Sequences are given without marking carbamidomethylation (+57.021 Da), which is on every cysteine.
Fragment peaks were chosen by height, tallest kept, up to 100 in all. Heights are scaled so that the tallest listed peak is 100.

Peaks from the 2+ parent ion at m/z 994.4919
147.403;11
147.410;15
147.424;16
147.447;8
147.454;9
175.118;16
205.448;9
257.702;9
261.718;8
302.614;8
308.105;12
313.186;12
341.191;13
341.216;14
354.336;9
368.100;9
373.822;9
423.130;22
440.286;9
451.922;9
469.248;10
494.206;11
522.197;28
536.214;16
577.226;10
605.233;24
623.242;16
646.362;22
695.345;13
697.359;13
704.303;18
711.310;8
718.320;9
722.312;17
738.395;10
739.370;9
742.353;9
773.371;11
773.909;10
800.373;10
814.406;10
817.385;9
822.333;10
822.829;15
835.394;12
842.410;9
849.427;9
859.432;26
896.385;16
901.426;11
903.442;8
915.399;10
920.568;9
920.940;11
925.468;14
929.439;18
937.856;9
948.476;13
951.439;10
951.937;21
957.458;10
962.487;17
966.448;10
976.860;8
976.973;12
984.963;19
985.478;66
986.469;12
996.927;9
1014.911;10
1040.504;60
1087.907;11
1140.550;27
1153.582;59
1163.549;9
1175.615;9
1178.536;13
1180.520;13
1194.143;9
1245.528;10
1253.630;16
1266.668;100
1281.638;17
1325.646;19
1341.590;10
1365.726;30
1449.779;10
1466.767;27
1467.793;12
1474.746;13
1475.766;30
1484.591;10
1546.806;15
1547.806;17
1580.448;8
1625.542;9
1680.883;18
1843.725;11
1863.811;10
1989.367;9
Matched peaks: y3+ at 341.191, y4+ at 469.248, y6+ at 697.359, y8+ at 925.468, y9+ at 1040.504, y10+ at 1153.582, y11+ at 1266.668, y12+ at 1365.726, y13+ at 1466.767, y15+ at 1680.883, y16++ at 920.940, b2+ at 308.105, b3+ at 423.130, b4+ at 522.197, b5+ at 623.242, b6+ at 722.312, b7+ at 835.394, b8+ at 948.476, b10+ at 1178.536, b5-H2O+ at 605.233, b6-H2O+ at 704.303, b7-H2O+ at 817.385, a4+ at 494.206, parent-H2O++ at 985.478
Putative peptide: FCDVTVLIDDIEVQGHK - very high, 99%
Molecular formula: C87H138N22O29S; Precursor error: -1.4 ppm; Cleavages seen: 13 of 16; Stretches of unproven order: E12-V13, G15-K17

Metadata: Sample details: run type: standard. These are HCD spectra. Origin: chemical peptide synthesis.